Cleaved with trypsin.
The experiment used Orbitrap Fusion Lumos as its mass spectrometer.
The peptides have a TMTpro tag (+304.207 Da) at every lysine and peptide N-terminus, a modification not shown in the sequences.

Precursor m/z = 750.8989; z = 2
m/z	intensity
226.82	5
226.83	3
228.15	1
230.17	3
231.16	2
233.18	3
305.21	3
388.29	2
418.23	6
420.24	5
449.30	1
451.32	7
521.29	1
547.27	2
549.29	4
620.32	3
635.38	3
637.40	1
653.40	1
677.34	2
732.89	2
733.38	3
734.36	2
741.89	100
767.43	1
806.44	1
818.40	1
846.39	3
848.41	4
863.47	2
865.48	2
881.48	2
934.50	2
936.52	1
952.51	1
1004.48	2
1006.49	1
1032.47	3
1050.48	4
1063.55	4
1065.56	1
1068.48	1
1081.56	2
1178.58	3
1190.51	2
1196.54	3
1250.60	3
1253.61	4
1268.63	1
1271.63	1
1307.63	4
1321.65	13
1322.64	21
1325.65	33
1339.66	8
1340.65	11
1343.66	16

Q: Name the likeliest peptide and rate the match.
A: DEAGGNW(ox)K
Est. probability: 0.90

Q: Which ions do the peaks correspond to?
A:
741.89 precursor-H2O++
451.32 y(1)
420.24 b(1)
1050.48 b(7)
848.41 b(6)
549.29 b(2)
1063.55 y(7)-H2O
635.38 y(2)-H2O
620.32 b(3)
305.21 cleaved tag
1032.47 b(7)-H2O
881.48 y(5)
677.34 b(4)
1081.56 y(7)
734.36 b(5)
653.40 y(2)
806.44 y(4)-H2O
767.43 y(3)
952.51 y(6)
521.29 a(2)

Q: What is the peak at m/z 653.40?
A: Identity of m/z 653.40: y(2) - the last 2 residues (WK), charge 1+.